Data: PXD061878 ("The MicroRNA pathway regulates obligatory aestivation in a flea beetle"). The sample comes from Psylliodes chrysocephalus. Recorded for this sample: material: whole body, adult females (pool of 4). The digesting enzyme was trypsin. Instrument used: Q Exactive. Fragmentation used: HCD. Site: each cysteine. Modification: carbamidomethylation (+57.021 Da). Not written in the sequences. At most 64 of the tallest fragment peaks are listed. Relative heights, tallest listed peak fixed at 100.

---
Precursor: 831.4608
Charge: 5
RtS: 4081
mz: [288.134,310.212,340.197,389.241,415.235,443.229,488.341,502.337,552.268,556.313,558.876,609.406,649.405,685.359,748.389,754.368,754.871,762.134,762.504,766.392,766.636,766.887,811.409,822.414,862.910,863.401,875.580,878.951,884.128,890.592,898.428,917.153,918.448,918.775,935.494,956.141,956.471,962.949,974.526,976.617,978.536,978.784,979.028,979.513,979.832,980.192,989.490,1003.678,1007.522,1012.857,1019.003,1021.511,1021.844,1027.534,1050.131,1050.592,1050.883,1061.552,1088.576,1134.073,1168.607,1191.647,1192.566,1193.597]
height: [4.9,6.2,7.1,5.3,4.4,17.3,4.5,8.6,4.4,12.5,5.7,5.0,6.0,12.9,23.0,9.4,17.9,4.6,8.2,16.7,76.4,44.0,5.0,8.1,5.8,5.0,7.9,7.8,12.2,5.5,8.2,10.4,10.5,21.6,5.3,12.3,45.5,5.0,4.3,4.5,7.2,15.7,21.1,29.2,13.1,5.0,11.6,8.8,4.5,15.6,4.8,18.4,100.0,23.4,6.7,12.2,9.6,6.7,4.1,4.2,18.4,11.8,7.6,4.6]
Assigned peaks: 552.268 [y4], 748.389 [y6], 1061.552 [y9], 822.414 [y14^2], 878.951 [y15^2], 935.494 [y16^2], 979.028 [y17^2], 1027.534 [y18^2], 685.359 [y18^3], 1168.607 [y21^2], 884.128 [y24^3], 917.153 [y25^3], 1012.857 [y27^3], 890.592 [b8], 1003.678 [b9], 502.337 [b9^2], 558.876 [b10^2], 609.406 [b11^2], 1050.131 [b19^2], 310.212 [PIV internal], 340.197 [KPN internal], 649.405 [PNKPIV internal]
Putative peptide: IKPNKPIVIITWVGKEPNAPSILLNSHMDVVPVFEEK isolated at M+1, probability 0.80; alternatively IKPNKPIVIITWVGKEPN[Deamidated]APSILLNSHMDVVPVFEEK, probability 0.05
Either deamidation, or the instrument picked a heavier isotope.
Protein: N-acyl-aliphatic-L-amino acid amidohydrolase (PSYICH_LOCUS15695, A0A9P0DDZ4)
Location: 58-94
Taxon: Psylliodes chrysocephalus